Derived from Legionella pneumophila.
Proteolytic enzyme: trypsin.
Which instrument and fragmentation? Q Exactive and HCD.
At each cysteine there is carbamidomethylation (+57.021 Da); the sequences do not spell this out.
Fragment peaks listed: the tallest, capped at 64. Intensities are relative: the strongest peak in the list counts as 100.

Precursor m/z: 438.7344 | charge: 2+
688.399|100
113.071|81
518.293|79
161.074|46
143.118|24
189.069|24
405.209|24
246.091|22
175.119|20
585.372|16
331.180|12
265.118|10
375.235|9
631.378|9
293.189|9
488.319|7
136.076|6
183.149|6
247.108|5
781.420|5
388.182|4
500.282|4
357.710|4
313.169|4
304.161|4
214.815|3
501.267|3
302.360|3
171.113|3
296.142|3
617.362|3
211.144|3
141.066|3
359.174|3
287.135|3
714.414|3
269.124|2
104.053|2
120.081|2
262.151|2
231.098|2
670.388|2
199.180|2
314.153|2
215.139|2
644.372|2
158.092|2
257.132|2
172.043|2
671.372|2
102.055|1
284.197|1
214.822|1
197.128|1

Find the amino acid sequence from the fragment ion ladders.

Precursor: m/z 438.7344; charge: 2+; neutral mass: 875.454 Da.

y series (read from the C-terminus; start 19.018, water plus a proton):
y1 175.119: +156.101 = R
y2 304.161: +129.042 = E
y3 405.209: +101.048 = T
y4 518.293: +113.084 = L/I
y5 631.378: +113.085 = L/I
y6 688.399: +57.021 = G
Delta mass, final y ion to intact peptide (MH+): 188.06 = a gap that fits G + M, or S + T (order open)

In the b series, reading runs from the N-terminus and begins at a proton (1.007):
b2 189.069: +188.062 = a gap that fits G + M, or S + T (order open)
b3 246.091: +57.022 = G
b4 359.174: +113.083 = L/I

Sequence with mass gaps: [188.062]GLLTER. Mass does not tell L from I, so L stands for either.

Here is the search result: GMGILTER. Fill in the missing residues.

188.062: GM, 188.062 by calculation
Whole peptide: calculated 875.453 Da, measured 875.454.

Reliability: 99%
Interpreted peaks:
  102.06 E immonium
  104.05 M immonium
  143.12 internal GI-CO
  158.09 y1-NH3+
  161.07 a2+
  171.11 internal GI
  175.12 y1+
  189.07 b2+
  197.13 internal LT-H2O
  215.14 internal LT
  231.10 internal TE
  246.09 b3+
  284.20 internal GIL
  287.14 y2-NH3+
  304.16 y2+
  331.18 a4+
  359.17 b4+
  388.18 y3-NH3+
  405.21 y3+
  500.28 y4-H2O+
  501.27 y4-NH3+
  518.29 y4+
  631.38 y5+
  670.39 y6-H2O+
  671.37 y6-NH3+
  688.40 y6+